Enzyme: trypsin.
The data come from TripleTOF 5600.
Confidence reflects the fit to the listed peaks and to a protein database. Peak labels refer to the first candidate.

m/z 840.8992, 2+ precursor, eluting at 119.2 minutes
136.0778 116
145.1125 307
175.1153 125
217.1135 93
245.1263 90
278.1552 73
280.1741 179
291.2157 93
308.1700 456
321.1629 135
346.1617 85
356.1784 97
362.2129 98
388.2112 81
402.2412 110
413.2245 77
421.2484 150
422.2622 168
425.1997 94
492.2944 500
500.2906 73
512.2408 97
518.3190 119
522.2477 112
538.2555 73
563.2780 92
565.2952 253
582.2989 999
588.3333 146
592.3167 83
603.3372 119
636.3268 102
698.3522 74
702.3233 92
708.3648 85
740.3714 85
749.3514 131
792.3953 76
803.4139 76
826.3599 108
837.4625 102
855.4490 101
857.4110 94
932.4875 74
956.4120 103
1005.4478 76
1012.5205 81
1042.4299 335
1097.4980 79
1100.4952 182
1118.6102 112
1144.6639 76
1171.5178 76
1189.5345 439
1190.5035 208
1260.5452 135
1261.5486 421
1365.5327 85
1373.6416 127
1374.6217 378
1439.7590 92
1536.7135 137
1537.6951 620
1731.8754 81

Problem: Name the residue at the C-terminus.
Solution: R, that is, arginine.

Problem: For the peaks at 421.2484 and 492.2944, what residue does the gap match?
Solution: Gap 71.0460: alanine (A), residue mass 71.0371.

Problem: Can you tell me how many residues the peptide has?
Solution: Residues: 12.

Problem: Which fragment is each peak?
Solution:
175.1153 → y1
582.2989 → y4
826.3599 → y6
1042.4299 → y8
1189.5345 → y9
1260.5452 → y10
1373.6416 → y11
308.1700 → b1
421.2484 → b2
492.2944 → b3
855.4490 → b6
1171.5178 → y9-H2O
708.3648 → b5-H2O
280.1741 → a1
136.0778 → immonium Y

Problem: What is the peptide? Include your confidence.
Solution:
1. [iTRAQ4plex]-YLAFSEEDPFYR, probability 99%

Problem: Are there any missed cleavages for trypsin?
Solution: No.

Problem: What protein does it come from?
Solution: Peptidase (DN052_10815, A0A2W1K380), residues 207 to 218.